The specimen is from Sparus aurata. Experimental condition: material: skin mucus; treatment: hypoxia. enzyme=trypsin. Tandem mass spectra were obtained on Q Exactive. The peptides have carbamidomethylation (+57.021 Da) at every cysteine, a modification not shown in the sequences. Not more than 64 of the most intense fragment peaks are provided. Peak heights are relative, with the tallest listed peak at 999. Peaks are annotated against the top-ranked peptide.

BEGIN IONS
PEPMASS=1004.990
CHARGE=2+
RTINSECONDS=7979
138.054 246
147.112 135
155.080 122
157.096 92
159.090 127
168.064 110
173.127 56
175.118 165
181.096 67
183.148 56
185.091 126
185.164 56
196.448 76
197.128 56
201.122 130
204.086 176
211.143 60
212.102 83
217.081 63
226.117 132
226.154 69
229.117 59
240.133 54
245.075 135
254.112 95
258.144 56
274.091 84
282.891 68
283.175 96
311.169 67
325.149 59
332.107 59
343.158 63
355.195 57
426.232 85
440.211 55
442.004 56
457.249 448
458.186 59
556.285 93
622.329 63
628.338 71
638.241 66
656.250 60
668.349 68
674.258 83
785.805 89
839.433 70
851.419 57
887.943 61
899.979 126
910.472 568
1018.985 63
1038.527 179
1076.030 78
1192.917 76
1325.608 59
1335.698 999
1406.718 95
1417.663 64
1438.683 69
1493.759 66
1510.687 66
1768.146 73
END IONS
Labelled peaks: y1 +R 175.118, y4 +FFS 556.285, y8 910.472, y9 +Q 1038.527, y12 +PSL 1335.698, y12^2 668.349, y13 +A 1406.718, y14 +S 1493.759, y16^2 +PS 839.433, b2 +DE 245.075, b3 +S 332.107, b7 674.258, b7-H2O 656.250, a2 217.081, int. GSL-H2O 240.133, int. GSL 258.144, int. PSSA 343.158, int. PGSL 355.195, int. PSLQ 426.232, int. PSSAP 440.211
Suggested sequence: DESPSSAPSLQPGSLFFSR - 0.90
PTMs: none
Formula: C88H133N23O31
Theoretical neutral mass: 2007.9538 Da
Share of listed intensity explained: 43%
Bond coverage: 9 of 18
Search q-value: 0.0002
Stretches of unproven order: D1-E2, P4-S5, P8-L10, P12-L15, F16-S18